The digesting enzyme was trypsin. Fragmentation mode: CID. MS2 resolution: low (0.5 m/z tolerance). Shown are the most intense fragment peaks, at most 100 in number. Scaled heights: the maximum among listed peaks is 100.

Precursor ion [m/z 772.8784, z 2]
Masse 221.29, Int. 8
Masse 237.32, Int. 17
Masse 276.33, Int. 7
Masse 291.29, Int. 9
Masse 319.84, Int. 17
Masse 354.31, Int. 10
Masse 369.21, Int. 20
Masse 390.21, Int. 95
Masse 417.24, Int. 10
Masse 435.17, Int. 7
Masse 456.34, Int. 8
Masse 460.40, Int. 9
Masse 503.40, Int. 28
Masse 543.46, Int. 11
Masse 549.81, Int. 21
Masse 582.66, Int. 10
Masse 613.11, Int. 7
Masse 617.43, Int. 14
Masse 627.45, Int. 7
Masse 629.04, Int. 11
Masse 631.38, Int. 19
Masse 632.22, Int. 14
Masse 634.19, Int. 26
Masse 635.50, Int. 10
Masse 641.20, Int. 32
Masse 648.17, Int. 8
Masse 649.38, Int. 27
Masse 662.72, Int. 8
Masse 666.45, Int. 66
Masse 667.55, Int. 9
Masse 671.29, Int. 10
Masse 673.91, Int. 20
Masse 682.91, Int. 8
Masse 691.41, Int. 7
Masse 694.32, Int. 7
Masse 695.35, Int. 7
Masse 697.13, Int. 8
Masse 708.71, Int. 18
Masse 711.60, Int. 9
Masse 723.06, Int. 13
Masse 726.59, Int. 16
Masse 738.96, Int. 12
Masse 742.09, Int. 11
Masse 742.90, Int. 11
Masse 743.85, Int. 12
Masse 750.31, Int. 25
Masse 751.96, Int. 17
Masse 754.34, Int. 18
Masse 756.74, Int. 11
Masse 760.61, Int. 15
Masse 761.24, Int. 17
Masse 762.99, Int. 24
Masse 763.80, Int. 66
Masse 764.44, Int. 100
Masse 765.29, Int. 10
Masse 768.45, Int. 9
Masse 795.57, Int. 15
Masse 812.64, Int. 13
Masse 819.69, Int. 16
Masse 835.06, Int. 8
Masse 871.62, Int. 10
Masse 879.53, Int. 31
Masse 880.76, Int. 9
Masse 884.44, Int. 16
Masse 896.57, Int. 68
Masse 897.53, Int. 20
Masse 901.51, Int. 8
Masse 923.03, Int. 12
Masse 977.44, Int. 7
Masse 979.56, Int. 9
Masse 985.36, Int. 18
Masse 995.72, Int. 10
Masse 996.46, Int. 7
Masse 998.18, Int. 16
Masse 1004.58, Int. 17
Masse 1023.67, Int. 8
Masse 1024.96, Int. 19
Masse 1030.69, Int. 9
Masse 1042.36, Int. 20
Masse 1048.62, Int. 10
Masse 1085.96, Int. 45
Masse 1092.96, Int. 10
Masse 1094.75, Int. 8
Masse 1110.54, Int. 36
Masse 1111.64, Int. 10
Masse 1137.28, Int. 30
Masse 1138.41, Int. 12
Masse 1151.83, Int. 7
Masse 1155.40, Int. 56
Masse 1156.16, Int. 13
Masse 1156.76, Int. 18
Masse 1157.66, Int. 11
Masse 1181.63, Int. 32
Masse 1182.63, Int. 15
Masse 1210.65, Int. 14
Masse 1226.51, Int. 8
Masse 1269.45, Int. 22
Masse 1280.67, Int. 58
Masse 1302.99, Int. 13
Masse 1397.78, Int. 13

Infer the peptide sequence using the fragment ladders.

The precursor has m/z 772.8784 and charge 2+, which gives a neutral mass of 1543.742 Da.

Series: y; read from: C-terminus; start: water plus a proton (19.018):
y2 276.33: +257.31 = a gap consistent with A + W, or E + K/Q, or R + T
y3 390.21: +113.88 = N
y4 503.40: +113.19 = L/I
y5 666.45: +163.05 = Y
y6 795.57: +129.12 = E
y7 896.57: +101.00 = T
y8 995.72: +99.15 = V
y9 1110.54: +114.82 = D
y10 1181.63: +71.09 = A
y11 1280.67: +99.04 = V
Gap from the last y ion to MH+: 264.08 = a gap consistent with T + Y

We read the b series from the N-terminus, starting from a proton (1.007):
b? 435.17: +434.16 = a stretch of undetermined residues
b? 649.38: +214.21 = a gap consistent with D + V, or L/I + T
b? 750.31: +100.93 = T
b? 879.53: +129.22 = E
b? 1042.36: +162.83 = Y
b? 1155.40: +113.04 = L/I
b? 1269.45: +114.05 = N
From the last b ion to the whole peptide (MH+ - H2O): 257.29 = a gap consistent with A + W, or E + K/Q, or R + T

Putting the steps together: [gap 264.08]VADVTEYLN[gap 257.31]. This is not a full sequence. Read L as L or I.

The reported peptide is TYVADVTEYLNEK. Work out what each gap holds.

Gap 264.08 -> TY (264.111)
Gap 257.31 -> EK (257.138)
Total: 1543.741 Da calculated, 1543.742 Da from the precursor.

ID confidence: almost certain
Fragment ions: {"y2": 276.33, "y3": 390.21, "y4": 503.40, "y5": 666.45, "y6": 795.57, "y7": 896.57, "y8": 995.72, "y9": 1110.54, "y10": 1181.63, "y11": 1280.67, "y11^2": 641.20, "b4": 435.17, "b6": 649.38, "b7": 750.31, "b8": 879.53, "b9": 1042.36, "b10": 1155.40, "b11": 1269.45, "y5-18": 648.17, "y8-18": 977.44, "b4-18": 417.24, "b6-18": 631.38, "parent-18^2": 763.80, "y5 iso1": 667.55, "y7 iso1": 897.53, "y9 iso1": 1111.64, "y10 iso1": 1182.63}